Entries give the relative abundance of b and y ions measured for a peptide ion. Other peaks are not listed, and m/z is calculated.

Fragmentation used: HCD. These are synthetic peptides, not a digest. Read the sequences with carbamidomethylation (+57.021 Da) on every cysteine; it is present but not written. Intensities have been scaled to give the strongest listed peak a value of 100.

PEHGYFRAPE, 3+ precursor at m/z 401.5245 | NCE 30
148.060  74 <y1>
182.584  49 <b3^2>
211.095  10 <b4^2>
227.103  21 <b2>
245.113  52 <y2>
292.627  3 <b5^2>
316.150  10 <y3>
364.162  22 <b3>
421.183  22 <b4>
444.212  100 <b7^2>
472.251  40 <y4>
479.730  70 <b8^2>
488.735  12 <y8^2>
584.246  9 <b5>
619.320  97 <y5>
782.383  9 <y6>
839.405  27 <y7>

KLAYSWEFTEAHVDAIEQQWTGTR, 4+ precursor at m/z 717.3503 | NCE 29
175.119  10 <y1>
217.622  1 <y4^2>
242.186  2 <b2>
276.167  2 <y2>
310.661  7 <y5^2>
313.223  4 <b3>
333.188  38 <y3>
374.690  2 <y6^2>
375.203  1 <b6^2>
434.236  86 <y4>
438.720  2 <y7^2>
476.287  5 <b4>
563.319  4 <b5>
620.315  100 <y5>
621.309  36 <b16^3>
664.323  1 <b17^3>
702.349  2 <y12^2>
732.351  20 <b12^2>
748.374  36 <y6>
781.886  10 <b13^2>
806.397  4 <y14^2>
839.399  30 <b14^2>
874.918  85 <b15^2>
876.432  27 <y7>
878.441  9 <b7>
931.460  42 <b16^2>
995.981  31 <b17^2>
1005.475  6 <y8>
1025.509  4 <b8>
1060.010  14 <b18^2>
1124.039  7 <b19^2>
1126.557  1 <b9>
1255.599  2 <b10>
1326.636  5 <b11>
1463.695  2 <b12>

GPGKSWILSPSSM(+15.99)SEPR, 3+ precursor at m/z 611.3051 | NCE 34
155.081  7 <b2>
175.119  8 <y1>
212.103  3 <b3>
272.172  76 <y2>
318.145  2 <y5^2>
340.198  20 <b4>
361.661  3 <y6^2>
363.700  3 <b7^2>
401.214  5 <y3>
405.177  2 <y7^2>
420.242  1 <b8^2>
427.230  10 <b5>
453.703  100 <y8^2>
463.758  3 <b9^2>
488.246  24 <y4>
497.219  15 <y9^2>
512.285  2 <b10^2>
599.317  1 <b12^2>
613.309  23 <b6>
635.282  13 <y5>
722.314  31 <y6>
726.393  64 <b7>
809.346  44 <y7>
810.906  1 <y14^2>
839.477  22 <b8>
906.399  80 <y8>
926.509  18 <b9>
993.431  31 <y9>
1106.515  6 <y10>

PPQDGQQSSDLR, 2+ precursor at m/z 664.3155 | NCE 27
175.119  5 <y1>
195.113  2 <b2>
288.203  100 <y2>
323.171  4 <b3>
438.198  17 <b4>
490.262  2 <y4>
567.263  7 <y10^2>
577.294  5 <y5>
615.789  88 <y11^2>
623.278  3 <b6>
705.353  4 <y6>
751.337  2 <b7>
833.411  1 <y7>
838.369  1 <b8>
890.433  18 <y8>
1005.460  9 <y9>
1040.428  69 <b10>
1133.518  6 <y10>
1153.512  2 <b11>
1230.571  7 <y11>

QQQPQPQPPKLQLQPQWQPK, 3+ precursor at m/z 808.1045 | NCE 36
147.113  17 <y1>
244.166  100 <y2>
257.124  54 <b2>
372.224  8 <y3>
385.183  25 <b3>
392.211  3 <y6^2>
482.236  6 <b4>
558.303  14 <y4>
610.294  4 <b5>
686.362  4 <y5>
697.401  3 <y11^2>
745.928  9 <y12^2>
756.420  2 <b13^2>
783.415  72 <y6>
794.454  80 <y13^2>
835.406  2 <b7>
907.010  12 <y15^2>
911.473  8 <y7>
1019.565  4 <y17^2>
1024.557  13 <y8>
1152.616  10 <y9>
1265.700  7 <y10>
1393.795  4 <y11>
1490.848  9 <y12>
1587.901  21 <y13>
1813.012  3 <y15>

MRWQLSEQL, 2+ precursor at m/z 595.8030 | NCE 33
132.102  28 <y1>
260.160  17 <y2>
288.149  21 <b2>
301.647  7 <b4^2>
358.189  3 <b5^2>
401.705  6 <b6^2>
466.226  5 <b7^2>
474.228  9 <b3>
602.287  57 <b4>
715.371  71 <b5>
802.403  50 <b6>
903.457  44 <y7>
931.445  100 <b7>
1059.504  30 <b8>

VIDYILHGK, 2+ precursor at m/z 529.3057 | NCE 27
204.134  5 <y2>
213.160  25 <b2>
328.187  11 <b3>
341.193  12 <y3>
423.229  6 <y7^2>
454.277  10 <y4>
479.771  13 <y8^2>
491.250  3 <b4>
567.361  9 <y5>
604.334  2 <b5>
730.425  17 <y6>
845.452  100 <y7>
854.477  1 <b7>
958.536  12 <y8>

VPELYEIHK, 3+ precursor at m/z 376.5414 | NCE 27
142.589  2 <y2^2>
147.113  20 <y1>
197.128  13 <b2>
199.132  13 <y3^2>
284.172  59 <y2>
326.171  5 <b3>
345.184  7 <y5^2>
397.256  32 <y3>
401.727  9 <y6^2>
439.255  7 <b4>
466.248  7 <y7^2>
514.774  100 <y8^2>
526.298  27 <y4>
602.318  2 <b5>
689.362  54 <y5>
802.446  70 <y6>
931.488  40 <y7>

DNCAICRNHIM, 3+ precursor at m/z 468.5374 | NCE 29
150.058  44 <y1>
230.077  21 <b2>
263.142  13 <y2>
335.676  6 <y5^2>
390.108  4 <b3>
400.201  3 <y3>
415.692  37 <y6^2>
472.234  100 <y7^2>
507.752  56 <y8^2>
514.244  4 <y4>
571.235  7 <b9^2>
587.768  73 <y9^2>
627.777  4 <b10^2>
644.789  8 <y10^2>
670.345  3 <y5>
830.376  6 <y6>
943.460  3 <y7>

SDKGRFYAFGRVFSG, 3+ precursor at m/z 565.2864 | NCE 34
163.071  16 <y2>
203.066  13 <b2>
272.646  7 <b5^2>
310.140  4 <y3>
346.180  4 <b6^2>
385.203  4 <y7^2>
427.711  6 <b7^2>
463.230  6 <b8^2>
536.764  3 <b9^2>
544.284  3 <b5>
565.275  48 <b10^2>
622.331  42 <y6>
643.325  8 <b11^2>
653.838  5 <y11^2>
682.349  100 <y12^2>
691.352  4 <b6>
692.860  3 <b12^2>
746.396  82 <y13^2>
766.394  7 <b13^2>
769.399  47 <y7>
803.910  18 <y14^2>
809.910  2 <b14^2>
840.436  30 <y8>
854.416  4 <b7>
925.453  6 <b8>
1003.500  5 <y9>
1150.568  4 <y10>

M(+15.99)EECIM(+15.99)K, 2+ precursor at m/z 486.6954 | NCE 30
147.113  74 <y1>
277.085  48 <b2>
294.148  82 <y2>
348.656  2 <y5^2>
406.128  32 <b3>
407.232  32 <y3>
413.178  7 <y6^2>
566.159  14 <b4>
567.263  74 <y4>
679.243  11 <b5>
696.305  100 <y5>
825.348  41 <y6>

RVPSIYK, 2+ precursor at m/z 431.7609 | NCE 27
147.113  48 <y1>
256.177  4 <b2>
310.176  42 <y2>
440.262  20 <b4>
553.346  100 <b5>
607.345  7 <y5>
706.413  2 <y6>
716.409  64 <b6>

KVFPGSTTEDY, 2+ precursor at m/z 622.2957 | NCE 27
182.081  65 <y1>
228.171  6 <b2>
297.108  55 <y2>
375.239  69 <b3>
472.292  3 <b4>
527.198  3 <y4>
529.313  4 <b5>
531.759  3 <b10^2>
616.345  9 <b6>
628.246  3 <y5>
715.278  1 <y6>
717.393  13 <b7>
772.300  2 <y7>
818.441  15 <b8>
869.352  100 <y8>
947.483  44 <b9>
1016.421  11 <y9>
1062.510  68 <b10>